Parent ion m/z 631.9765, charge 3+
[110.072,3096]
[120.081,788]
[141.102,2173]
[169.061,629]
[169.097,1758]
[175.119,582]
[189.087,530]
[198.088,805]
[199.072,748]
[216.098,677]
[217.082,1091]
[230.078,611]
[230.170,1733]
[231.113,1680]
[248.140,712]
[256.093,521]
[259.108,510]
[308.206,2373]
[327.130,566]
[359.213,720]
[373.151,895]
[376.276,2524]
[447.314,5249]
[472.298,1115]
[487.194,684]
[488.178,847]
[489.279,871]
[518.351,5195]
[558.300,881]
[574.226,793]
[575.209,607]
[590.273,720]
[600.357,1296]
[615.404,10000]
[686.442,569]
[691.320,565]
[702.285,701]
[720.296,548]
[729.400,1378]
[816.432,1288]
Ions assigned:
m/z 376.276: y1 +K(tmt)
m/z 447.314: y2 +A
m/z 518.351: y3 +A
m/z 615.404: y4 +P
m/z 308.206: y4++
m/z 686.442: y5 +A
m/z 720.296: b6
m/z 259.108: b2-NH3
m/z 373.151: b3-NH3
m/z 487.194: b4-H2O
m/z 488.178: b4-NH3
m/z 574.226: b5-H2O
m/z 575.209: b5-NH3
m/z 702.285: b6-H2O
m/z 248.140: a2
m/z 141.102: int. AP-CO
m/z 169.097: int. AP
m/z 189.087: int. SE-CO
m/z 198.088: int. SQ-H2O
m/z 199.072: int. SE-H2O
m/z 216.098: int. SQ
m/z 217.082: int. SE
m/z 230.078: int. ND
m/z 120.081: Imm-F
m/z 230.170: tag ion
Candidate sequences:
1) QFNDSQQSEGSAPAAK(tmt) | 90%
Chemical formula: C76[13C]4H125N22[15N]O30 | Calculated mass: 1892.9067 Da | Intensity explained: 73% | Bonds covered: 6 of 15 | Source protein: UPF0389 protein CG9231 (CG9231, Q9VW12) | Species: Drosophila melanogaster | Measured neutral mass: 1892.908 Da | Order not fixed by the main ion series: Q1-Q6, Q7-S11

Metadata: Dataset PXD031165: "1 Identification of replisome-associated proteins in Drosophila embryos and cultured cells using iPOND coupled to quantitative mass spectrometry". Organism of origin: Drosophila melanogaster. The sample: extract: iPOND streptavidin pull-down of EdU-labelled nascent chromatin; multiplexed conditions: EdU pulse and thymidine chase replicates. Proteolytic enzyme: trypsin. Fragmentation: HCD.